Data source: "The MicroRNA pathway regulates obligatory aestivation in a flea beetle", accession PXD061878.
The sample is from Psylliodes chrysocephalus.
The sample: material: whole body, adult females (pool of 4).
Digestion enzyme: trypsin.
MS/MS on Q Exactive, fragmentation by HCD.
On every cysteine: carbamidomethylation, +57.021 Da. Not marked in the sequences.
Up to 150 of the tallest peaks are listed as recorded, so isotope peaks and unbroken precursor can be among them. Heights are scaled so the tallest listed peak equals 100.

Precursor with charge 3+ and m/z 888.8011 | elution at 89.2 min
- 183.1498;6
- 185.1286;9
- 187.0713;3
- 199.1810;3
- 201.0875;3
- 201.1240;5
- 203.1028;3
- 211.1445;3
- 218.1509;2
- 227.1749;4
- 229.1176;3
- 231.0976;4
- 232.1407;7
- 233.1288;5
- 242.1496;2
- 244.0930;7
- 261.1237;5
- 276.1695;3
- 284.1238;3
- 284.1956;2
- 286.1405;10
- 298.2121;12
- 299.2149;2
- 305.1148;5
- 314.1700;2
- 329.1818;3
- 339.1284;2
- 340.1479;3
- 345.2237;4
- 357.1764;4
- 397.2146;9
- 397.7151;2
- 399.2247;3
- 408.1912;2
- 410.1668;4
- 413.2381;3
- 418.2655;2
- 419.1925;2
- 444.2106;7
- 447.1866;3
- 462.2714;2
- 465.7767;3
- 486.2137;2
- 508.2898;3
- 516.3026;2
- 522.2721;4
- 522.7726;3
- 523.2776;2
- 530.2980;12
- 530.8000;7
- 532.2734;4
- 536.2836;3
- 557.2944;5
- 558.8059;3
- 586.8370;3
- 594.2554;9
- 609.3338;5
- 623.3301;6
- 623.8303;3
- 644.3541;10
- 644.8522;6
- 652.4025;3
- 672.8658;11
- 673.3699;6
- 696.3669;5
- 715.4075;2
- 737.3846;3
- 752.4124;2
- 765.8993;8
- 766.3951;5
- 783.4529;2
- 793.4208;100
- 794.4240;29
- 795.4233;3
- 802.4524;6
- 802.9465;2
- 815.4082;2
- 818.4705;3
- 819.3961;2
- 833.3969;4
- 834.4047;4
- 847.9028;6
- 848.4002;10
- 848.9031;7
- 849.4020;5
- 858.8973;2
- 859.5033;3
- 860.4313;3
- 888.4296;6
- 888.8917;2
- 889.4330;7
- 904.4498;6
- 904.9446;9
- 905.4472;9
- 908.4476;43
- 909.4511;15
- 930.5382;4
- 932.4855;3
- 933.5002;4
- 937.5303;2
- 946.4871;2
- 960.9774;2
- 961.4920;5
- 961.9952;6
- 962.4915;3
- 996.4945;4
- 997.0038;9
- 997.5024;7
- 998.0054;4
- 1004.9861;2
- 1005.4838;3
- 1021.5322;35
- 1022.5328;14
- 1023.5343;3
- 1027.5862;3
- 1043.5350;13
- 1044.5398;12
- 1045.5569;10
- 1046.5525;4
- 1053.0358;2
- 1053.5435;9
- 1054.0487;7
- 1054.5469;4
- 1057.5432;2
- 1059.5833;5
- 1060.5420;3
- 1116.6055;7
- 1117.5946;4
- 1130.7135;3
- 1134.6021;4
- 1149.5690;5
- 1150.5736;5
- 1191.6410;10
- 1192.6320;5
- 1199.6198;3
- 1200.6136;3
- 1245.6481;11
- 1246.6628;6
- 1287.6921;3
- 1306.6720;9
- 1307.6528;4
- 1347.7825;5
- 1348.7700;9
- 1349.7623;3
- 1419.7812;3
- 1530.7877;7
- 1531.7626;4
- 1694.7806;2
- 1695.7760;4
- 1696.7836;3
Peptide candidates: {"ADPYFKPILAELDGLLDPSTYIGR": "confident, 99%"}
Mods: none; Molecular formula: C124H190N28O37; Matched intensity: 51%; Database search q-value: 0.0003; Protein: Adenylosuccinate lyase (PSYICH_LOCUS4437, A0A9P0CN10); Residues: 429-452; Protein's organism: Psylliodes chrysocephalus; Measured neutral mass: 2663.381 Da
Explained peaks: 183.1498: internal-PI-CO, 185.1286: internal-LA, 187.0713: b2, 199.1810: internal-IL-CO, 201.0875: internal-AE, 211.1445: internal-PI, 227.1749: internal-IL, 229.1176: internal-LD, 232.1407: y2, 233.1288: internal-PY-CO, 261.1237: internal-PY, 276.1695: internal-FK, 284.1238: b3, 284.1956: internal-GLL, 286.1405: internal-LDG, 298.2121: internal-ILA, 299.2149: internal-ILA iso1, 314.1700: internal-LAE, 345.2237: y3, 397.2146: y7++, 397.7151: y7++ iso1, 399.2247: internal-LDGL, 408.1912: internal-PYF, 419.1925: a4, 447.1866: b4, 508.2898: y4, 536.2836: internal-PYFK, 558.8059: b10++, 594.2554: b5, 609.3338: y5, 623.3301: b11++, 623.8303: b11++ iso1, 696.3669: y6, 737.3846: b13++, 765.8993: b14++, 766.3951: b14++ iso1, 793.4208: y7, 794.4240: y21+++, 819.3961: b7, 908.4476: y8, 909.4511: y8 iso1, 932.4855: b8, 1021.5322: y9, 1022.5328: y9 iso1, 1023.5343: y9 iso2, 1116.6055: b10, 1117.5946: y10-NH3, 1134.6021: y10, 1191.6410: y11, 1245.6481: b11, 1306.6720: y12, 1530.7877: b14, 1531.7626: y14-NH3
Probable second peptide in the scan: SLQDIIAILGMDELSEDDKLTVSR/3 at m/z 887.79, with 201.1240: b2, 329.1818: b3, 444.2106: b4, 557.2944: b5, 818.4705: y7, 933.5002: y8, 1149.5690: y10, 1694.7806: y15